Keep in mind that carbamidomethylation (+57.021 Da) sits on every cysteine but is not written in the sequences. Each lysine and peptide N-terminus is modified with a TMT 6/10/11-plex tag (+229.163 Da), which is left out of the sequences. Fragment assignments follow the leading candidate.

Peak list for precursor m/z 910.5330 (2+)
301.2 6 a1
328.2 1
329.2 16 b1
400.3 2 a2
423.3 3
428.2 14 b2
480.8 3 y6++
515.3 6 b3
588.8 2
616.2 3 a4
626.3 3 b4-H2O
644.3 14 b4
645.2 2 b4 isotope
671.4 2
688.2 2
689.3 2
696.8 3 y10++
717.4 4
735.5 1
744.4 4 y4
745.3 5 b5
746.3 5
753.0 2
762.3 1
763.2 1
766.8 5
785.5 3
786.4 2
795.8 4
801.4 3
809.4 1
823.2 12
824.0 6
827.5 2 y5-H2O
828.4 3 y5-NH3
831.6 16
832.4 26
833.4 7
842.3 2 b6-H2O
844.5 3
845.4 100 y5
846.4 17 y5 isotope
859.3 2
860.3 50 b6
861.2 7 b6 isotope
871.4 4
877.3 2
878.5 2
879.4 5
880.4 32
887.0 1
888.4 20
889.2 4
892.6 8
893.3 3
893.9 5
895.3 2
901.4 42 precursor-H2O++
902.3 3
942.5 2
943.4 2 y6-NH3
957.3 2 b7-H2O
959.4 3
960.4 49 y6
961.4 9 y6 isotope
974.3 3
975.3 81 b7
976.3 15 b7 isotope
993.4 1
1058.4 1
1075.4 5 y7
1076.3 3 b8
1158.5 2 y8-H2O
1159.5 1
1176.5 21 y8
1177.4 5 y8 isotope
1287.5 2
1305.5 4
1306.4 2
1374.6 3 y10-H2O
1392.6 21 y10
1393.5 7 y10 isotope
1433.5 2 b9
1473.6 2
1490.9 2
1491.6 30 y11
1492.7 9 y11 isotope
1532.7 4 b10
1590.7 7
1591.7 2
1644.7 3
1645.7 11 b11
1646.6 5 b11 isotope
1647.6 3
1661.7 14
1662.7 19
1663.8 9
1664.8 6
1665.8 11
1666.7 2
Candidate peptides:
#1 VVSETN(+0.98)DTKVLR (99%)
Modifications: deamidation on N6
Elemental formula: C73[13C]8H140N18[15N]2O26
Error: +3.2 ppm
Share of listed intensity explained: 66%
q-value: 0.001
Protein's organism: Homo sapiens
Observed mass: 1819.051 Da
Stretches of unproven order: none

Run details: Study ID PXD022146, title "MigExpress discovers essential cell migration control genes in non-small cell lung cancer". This one is from Homo sapiens. The protease here was trypsin. Spectra were recorded on Orbitrap Fusion Lumos using CID fragmentation. The fragment scans are low resolution (about ±0.5 m/z).